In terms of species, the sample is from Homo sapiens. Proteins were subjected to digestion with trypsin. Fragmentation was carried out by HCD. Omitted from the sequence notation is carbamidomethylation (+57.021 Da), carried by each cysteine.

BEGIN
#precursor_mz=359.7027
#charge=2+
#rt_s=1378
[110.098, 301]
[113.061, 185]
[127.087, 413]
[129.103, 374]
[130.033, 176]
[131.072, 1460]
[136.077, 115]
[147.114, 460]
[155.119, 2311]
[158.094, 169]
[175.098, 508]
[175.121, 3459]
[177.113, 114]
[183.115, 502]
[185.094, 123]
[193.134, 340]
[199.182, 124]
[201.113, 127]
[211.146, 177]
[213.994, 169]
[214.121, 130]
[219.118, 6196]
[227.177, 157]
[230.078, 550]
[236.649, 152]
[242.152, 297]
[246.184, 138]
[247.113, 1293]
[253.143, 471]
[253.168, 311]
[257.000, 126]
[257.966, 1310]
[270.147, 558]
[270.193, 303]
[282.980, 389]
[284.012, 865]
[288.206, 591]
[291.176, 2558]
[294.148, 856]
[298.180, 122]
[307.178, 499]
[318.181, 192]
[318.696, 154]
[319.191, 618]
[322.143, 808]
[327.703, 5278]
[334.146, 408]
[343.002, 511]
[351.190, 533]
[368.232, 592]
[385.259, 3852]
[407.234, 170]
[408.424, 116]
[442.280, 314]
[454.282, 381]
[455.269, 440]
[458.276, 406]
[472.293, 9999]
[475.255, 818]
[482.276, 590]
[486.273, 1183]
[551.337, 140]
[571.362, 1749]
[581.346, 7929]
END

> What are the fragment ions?
y1 at 175.121 | y2 at 288.206 | y3 at 385.259 | y4 at 472.293 | y4^2+ at 236.649 | y5 at 571.362 | b2 at 247.113 | b3 at 334.146 | y1-NH3 at 158.094 | y2-H2O at 270.193 | y3-NH3 at 368.232 | y4-H2O at 454.282 | y4-NH3 at 455.269 | b2-CH4SO at 183.115 | b3-CH4SO at 270.147 | a2 at 219.118 | parent-CH4SO^2+ at 327.703 | parent-NH3^2+ at 351.190 | int. SP at 185.094 | int. PL at 211.146 | int. SPL at 298.180

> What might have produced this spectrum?
M(+15.99)VSPLR (prob. 99%)

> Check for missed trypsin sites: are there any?
The peptide contains none.